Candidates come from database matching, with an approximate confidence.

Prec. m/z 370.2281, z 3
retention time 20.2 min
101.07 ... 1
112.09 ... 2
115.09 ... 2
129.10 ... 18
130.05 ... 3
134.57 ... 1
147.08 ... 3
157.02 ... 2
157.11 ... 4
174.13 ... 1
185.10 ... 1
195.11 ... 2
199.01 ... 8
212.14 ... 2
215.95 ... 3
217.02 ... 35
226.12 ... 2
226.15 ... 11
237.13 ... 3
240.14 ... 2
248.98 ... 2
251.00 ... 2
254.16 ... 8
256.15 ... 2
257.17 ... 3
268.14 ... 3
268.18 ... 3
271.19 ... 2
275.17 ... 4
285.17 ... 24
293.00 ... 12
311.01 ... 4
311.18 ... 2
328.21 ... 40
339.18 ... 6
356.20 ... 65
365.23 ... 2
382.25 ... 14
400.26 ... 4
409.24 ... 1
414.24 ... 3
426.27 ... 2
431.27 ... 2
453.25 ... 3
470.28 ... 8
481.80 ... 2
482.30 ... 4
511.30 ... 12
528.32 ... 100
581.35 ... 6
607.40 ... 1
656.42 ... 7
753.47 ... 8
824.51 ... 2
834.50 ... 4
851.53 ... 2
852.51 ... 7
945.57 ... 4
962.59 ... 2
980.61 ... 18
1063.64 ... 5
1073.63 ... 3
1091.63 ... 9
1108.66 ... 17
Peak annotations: imm. Q 101.07, imm. R-17 112.09, y1-17 130.05, b2-17^2+ 134.57, y1 147.08, PK internal 226.15, PR internal 254.16, y4-17^2+ 256.15, a2 257.17, b2-17 268.14, y2 275.17, b2 285.17, a3 328.21, b3-17 339.18, b3 356.20, KPR internal 382.25, b7-17^2+ 409.24, y3-17 414.24, y3 431.27, b4 453.25, b8^2+ 481.80, y4-17 511.30, y4 528.32, b5 581.35, PKPRK internal 607.40, y5 656.42, y6 753.47, y7 824.51, b7 834.50, b8-17 945.57, b8 962.59, precursor 1108.66
What it could be:
* RQAPKPRKQ - 0.99
Mods: none
Calculated mass: 1107.6625 Da
Error: -0.0 ppm
Explained intensity: 68%
Bonds covered: 7 of 8
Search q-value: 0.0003
Precursor neutral mass: 1107.662 Da
Order not shown by the fragments: R1-Q2

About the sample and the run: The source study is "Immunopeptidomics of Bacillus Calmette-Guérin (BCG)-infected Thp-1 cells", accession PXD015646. The peptides were measured without protease digestion. The mass spectrometer used for acquisition was Orbitrap Fusion Lumos.